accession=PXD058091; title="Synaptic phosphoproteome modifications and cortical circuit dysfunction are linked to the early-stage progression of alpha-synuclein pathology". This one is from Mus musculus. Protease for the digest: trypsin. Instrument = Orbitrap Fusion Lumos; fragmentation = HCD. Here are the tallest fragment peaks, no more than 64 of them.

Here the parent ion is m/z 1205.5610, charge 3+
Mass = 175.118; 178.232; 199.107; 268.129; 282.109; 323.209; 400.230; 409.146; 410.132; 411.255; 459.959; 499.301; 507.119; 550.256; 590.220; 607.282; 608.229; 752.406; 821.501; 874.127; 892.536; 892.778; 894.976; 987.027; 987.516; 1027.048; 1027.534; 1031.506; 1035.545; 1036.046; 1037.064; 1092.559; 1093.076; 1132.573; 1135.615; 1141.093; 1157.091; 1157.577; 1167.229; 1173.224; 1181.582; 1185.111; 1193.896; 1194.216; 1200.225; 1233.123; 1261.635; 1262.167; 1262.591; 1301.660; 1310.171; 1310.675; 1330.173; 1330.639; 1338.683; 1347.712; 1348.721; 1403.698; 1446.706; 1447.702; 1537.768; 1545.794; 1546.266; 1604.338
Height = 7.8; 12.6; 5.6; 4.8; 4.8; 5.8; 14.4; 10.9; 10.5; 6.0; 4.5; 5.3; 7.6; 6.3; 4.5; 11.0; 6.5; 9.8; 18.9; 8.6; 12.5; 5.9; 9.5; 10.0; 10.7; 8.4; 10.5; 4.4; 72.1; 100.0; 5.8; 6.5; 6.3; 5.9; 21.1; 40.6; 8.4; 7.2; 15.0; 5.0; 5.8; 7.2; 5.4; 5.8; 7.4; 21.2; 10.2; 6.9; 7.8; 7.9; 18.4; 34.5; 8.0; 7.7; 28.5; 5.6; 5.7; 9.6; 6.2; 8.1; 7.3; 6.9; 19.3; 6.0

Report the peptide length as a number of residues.
The peptide has 33 residues.

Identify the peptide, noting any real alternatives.
QNS(ph)DPTSEGPGPSPNPPSWVRPDNEAPPKVPQR - 0.90 / QNSDPT(ph)SEGPGPSPNPPSWVRPDNEAPPKVPQR - 0.10

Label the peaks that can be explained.
175.118 is y1; 199.107 is internal-PT; 323.209 is internal-PPK; 400.230 is y3; 411.255 is y7(2+); 499.301 is y4; 507.119 is b4-H2O; 752.406 is y13(2+); 821.501 is y7; 892.536 is y8; 894.976 is y15(2+); 987.027 is y17(2+); 1027.048 is y18-NH3(2+); 1035.545 is y18(2+); 1036.046 is y18(2+) 13C; 1092.559 is y19(2+); 1132.573 is y20-NH3(2+); 1135.615 is y10; 1141.093 is y20(2+); 1233.123 is y22(2+); 1261.635 is y23(2+); 1301.660 is y24-NH3(2+); 1310.171 is y24(2+); 1310.675 is y24(2+) 13C; 1330.173 is y25-NH3(2+); 1338.683 is y25(2+); 1347.712 is y12; 1348.721 is y12 13C; 1446.706 is y27(2+); 1545.794 is y29(2+)